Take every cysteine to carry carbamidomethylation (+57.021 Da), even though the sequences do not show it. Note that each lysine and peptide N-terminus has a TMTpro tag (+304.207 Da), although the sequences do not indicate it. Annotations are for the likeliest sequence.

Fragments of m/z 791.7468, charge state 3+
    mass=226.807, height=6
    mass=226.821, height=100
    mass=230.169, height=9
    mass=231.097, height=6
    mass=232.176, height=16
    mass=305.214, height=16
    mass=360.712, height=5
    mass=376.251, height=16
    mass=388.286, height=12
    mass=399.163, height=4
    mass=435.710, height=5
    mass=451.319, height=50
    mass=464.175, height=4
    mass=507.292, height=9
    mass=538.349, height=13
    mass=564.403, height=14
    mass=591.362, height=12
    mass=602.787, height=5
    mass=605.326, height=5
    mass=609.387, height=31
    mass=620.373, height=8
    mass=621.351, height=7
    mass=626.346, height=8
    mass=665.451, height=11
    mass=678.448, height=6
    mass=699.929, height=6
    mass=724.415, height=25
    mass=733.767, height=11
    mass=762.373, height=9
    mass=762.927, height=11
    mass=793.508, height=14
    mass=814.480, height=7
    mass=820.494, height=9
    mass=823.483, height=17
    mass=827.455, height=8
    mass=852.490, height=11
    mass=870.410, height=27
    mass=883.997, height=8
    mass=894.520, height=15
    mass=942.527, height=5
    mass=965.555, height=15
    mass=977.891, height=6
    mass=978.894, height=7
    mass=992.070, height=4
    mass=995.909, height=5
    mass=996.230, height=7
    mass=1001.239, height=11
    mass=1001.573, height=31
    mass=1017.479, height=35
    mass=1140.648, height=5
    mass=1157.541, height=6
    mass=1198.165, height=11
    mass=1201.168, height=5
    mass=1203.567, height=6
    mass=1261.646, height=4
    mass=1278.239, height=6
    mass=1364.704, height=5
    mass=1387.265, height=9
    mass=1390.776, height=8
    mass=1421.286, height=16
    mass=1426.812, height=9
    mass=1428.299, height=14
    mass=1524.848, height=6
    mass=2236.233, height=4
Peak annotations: y1 +K (451.319) | y2 +L (564.403) | y3 +T (665.451) | y5 +GA (793.508) | b3 +SAY (626.346) | b5 +ED (870.410) | b6 +F (1017.479) | b7 +W (1203.567) | cleaved tag (305.214)
First choice: SAYEDFWTEFGATLK, probability 0.99
Modifications: only the fixed ones; Monoisotopic mass: 2372.2186 Da; Mass error: +0.0 ppm; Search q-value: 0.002; From protein: Chaperone protein HtpG (htpG, P61184); Taxon: Bdellovibrio bacteriovorus; Precursor neutral mass: 2372.219 Da; Stretches of unproven order: S1-Y3, E4-D5, T8-F10, G11-A12

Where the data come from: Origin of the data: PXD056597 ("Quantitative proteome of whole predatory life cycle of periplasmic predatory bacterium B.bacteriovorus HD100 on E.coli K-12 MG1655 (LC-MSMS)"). Sample from Bdellovibrio bacteriovorus HD100. Conditions of this sample: strain: HD100 and K-12 MG1655; material: cell pellet; genotype: wild type; medium: Ca/HEPES buffer. Digestion protease: trypsin. The mass spectrometer used for acquisition was Orbitrap Fusion Lumos.